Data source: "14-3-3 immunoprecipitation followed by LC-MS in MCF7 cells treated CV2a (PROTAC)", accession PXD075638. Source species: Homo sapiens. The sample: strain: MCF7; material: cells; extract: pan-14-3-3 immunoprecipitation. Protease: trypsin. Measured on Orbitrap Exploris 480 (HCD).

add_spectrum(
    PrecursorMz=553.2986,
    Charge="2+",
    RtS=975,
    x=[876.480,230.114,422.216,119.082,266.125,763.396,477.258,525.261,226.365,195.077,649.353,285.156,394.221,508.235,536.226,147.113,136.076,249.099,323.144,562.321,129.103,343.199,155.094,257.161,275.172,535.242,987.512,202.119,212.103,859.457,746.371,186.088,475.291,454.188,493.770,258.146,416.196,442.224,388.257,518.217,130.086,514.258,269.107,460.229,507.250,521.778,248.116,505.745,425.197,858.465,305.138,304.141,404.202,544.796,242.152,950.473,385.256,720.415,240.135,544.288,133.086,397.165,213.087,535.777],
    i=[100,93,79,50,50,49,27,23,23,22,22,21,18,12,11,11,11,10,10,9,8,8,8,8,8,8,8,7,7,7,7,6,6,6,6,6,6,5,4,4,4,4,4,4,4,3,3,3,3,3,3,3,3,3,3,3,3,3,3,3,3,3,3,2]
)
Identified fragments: 129.103 y1-H2O, 130.086 y1-NH3, 147.113 y1, 202.119 a2, 212.103 b2-H2O, 213.087 b2-NH3, 230.114 b2, 242.152 int. QL, 257.161 y2-H2O, 258.146 y2-NH3, 275.172 y2, 343.199 b3, 388.257 y3, 475.291 y4, 493.770 y9-H2O++, 544.288 precursor-H2O++, 562.321 y5, 649.353 y6, 746.371 y7-NH3, 763.396 y7, 858.465 y8-H2O, 859.457 y8-NH3, 876.480 y8, 987.512 y9-NH3
Best candidate: TQLNSSSLQK
Est. probability: 99%
Mods: none
Elemental formula: C45H80N14O18
Theoretical neutral mass: 1104.5775 Da
Mass error: +4.6 ppm
Intensity explained: 45%
Cleavages seen: 8 of 9
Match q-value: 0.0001
Protein match: Serine/threonine-protein kinase MARK2 (MARK2, Q7KZI7)
Species: Homo sapiens
Residues whose order the peaks leave open: T1-Q2